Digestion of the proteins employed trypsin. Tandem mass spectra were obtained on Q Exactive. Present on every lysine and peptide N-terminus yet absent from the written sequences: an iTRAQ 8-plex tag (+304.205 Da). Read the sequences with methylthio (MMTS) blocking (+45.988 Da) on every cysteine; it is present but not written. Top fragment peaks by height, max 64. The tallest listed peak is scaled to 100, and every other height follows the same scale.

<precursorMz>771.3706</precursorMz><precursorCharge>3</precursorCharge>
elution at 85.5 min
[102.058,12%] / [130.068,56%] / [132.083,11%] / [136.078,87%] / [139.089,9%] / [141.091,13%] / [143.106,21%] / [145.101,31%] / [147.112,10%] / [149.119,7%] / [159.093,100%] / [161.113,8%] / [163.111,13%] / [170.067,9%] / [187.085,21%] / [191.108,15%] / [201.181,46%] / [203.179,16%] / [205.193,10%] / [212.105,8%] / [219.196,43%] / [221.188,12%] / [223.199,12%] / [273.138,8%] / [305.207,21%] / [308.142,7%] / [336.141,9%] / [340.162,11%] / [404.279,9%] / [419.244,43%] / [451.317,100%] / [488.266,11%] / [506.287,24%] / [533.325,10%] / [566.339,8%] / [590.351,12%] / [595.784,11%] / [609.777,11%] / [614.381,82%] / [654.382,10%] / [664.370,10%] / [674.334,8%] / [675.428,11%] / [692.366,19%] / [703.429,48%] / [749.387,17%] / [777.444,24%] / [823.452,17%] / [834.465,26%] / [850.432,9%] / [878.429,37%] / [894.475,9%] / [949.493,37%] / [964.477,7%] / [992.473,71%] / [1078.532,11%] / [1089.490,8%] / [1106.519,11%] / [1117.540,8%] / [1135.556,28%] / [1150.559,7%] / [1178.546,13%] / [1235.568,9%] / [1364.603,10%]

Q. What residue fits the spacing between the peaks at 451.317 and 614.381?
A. Gap of 163.064 observed, consistent with residue mass 163.063 for tyrosine (Y).

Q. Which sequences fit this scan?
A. NSWGENWGENGYYK, probability 0.90

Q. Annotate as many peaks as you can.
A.
- Imm-W, 159.093
- y1, 451.317
- b2, 506.287
- y2, 614.381
- a3, 664.370
- b3, 692.366
- b4, 749.387
- y3, 777.444
- y4, 834.465
- a5, 850.432
- b5, 878.429
- a6, 964.477
- b6, 992.473
- y7-NH3, 1117.540
- a7, 1150.559
- b7, 1178.546
- b8, 1235.568
- b9, 1364.603

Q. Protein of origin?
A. Putative cathepsin L (Lalb_Chr24g0398811, A0A6A4NFQ1, Lupinus albus), residues 325 to 338; number of other genes with the same peptide: 3.